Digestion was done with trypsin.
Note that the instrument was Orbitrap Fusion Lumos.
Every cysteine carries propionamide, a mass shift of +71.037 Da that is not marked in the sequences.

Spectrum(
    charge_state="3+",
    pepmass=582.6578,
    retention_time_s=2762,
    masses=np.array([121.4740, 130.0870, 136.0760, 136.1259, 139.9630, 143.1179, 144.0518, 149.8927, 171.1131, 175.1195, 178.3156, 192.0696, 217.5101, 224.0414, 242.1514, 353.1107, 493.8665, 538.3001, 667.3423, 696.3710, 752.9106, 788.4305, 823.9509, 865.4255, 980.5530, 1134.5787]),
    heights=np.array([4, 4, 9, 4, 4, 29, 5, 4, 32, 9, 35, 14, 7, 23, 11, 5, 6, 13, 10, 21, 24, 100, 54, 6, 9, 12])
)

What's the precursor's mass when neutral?
Using (m/z − 1.00728) × 3, the mass is 1744.952 Da.

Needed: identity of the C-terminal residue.
The residue is arginine (R).

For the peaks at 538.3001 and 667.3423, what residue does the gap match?
The spacing of 129.0422 matches glutamate (E), whose residue mass is 129.0426.

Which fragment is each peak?
175.1195 -> y1 +R, 538.3001 -> y4 +YIS, 667.3423 -> y5 +E, 1134.5787 -> y10, 696.3710 -> y12(2+) +TR, 752.9106 -> y13(2+) +I, 788.4305 -> y14(2+) +A, 823.9509 -> y15(2+) +A, 171.1131 -> b2 +VA, 242.1514 -> b3 +A, 980.5530 -> b10, 143.1179 -> a2, 136.0760 -> imm Y

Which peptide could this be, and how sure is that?
#1 VAAITRPAEAVEYISR (prob. 99%)

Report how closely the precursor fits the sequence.
Theoretical m/z 582.6563; mass error +2.5 ppm.

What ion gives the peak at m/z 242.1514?
Assignment for m/z 242.1514: b3, i.e. the first 3 residues (VAA), charge 1+.

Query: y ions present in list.
y1, y4, y5, y10, y12, y13, y14 and y15.